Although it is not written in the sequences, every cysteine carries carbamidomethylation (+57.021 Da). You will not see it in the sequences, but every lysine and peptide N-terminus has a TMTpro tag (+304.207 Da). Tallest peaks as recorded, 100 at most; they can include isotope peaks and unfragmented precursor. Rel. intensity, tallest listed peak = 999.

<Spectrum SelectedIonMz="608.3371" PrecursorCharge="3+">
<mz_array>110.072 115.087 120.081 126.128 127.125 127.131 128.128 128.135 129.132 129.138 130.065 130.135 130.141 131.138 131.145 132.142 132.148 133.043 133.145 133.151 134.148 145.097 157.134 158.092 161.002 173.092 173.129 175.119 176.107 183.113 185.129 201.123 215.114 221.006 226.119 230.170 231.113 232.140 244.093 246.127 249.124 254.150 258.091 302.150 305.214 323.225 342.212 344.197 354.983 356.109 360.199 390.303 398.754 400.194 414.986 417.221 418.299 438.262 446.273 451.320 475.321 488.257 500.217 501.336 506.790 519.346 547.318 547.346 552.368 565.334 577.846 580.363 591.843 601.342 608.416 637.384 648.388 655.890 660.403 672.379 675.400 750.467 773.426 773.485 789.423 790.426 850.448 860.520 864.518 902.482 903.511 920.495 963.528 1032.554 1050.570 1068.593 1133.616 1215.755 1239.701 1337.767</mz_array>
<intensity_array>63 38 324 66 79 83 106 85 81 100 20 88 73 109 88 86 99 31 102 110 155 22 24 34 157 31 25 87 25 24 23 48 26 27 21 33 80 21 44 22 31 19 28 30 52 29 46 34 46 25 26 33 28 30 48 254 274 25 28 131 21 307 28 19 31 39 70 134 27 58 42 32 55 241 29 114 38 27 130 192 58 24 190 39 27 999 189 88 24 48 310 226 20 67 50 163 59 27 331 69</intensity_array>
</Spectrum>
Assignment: LEQDIFTALAGQGR
Reliability: 99%
Modifications: only the fixed ones; Elemental formula: C74[13C]7H132N20[15N]2O25; Calculated monoisotopic mass: 1821.9910 Da; Precursor error: -0.8 ppm; Share of listed intensity explained: 67%; Protein's organism: Python bivittatus; Measured neutral mass: 1821.989 Da; Residues whose order the peaks leave open: none
What each peak is: b4 = 790.426, F immonium = 120.081, b5 = 903.511, y5 = 488.257, b1 = 418.299, y4 = 417.221, y6 = 601.342, y9 = 920.495, y7 = 672.379, y8 = 773.426, reporter ion = 134.148, b2 = 547.346, reporter ion = 133.151, reporter ion = 131.138, reporter ion = 128.128, reporter ion = 133.145, reporter ion = 129.138, reporter ion = 132.148, reporter ion = 130.135, reporter ion = 131.145, y1 = 175.119, reporter ion = 132.142, reporter ion = 128.135, reporter ion = 127.131, reporter ion = 129.132, int FT-H2O = 231.113, reporter ion = 127.125, reporter ion = 130.141, reporter ion = 126.128, b7-H2O = 1133.616, b3 = 675.400, intact tag = 305.214, b6 = 1050.570, y9-H2O = 902.482, int QD = 244.093, a2 = 519.346, y1-NH3 = 158.092, a1 = 390.303, int TA = 173.092, int FT = 249.124, y4-NH3 = 400.194, y3 = 360.199, y2-NH3 = 215.114, int AL-CO = 157.134, int AL = 185.129, int TA-CO = 145.097, y2 = 232.140

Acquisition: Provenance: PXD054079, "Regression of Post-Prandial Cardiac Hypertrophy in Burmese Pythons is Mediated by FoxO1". The sample analysed here came from Python bivittatus. Conditions of this sample: material: heart ventricle tissue; mixed: pooled feeding timepoints (TMT multiplex). Digestion was done with trypsin. For these measurements the instrument was Q Exactive HF-X. Peaks come from MaxQuant's processed lists, in which most multiply charged fragments are given as 1+.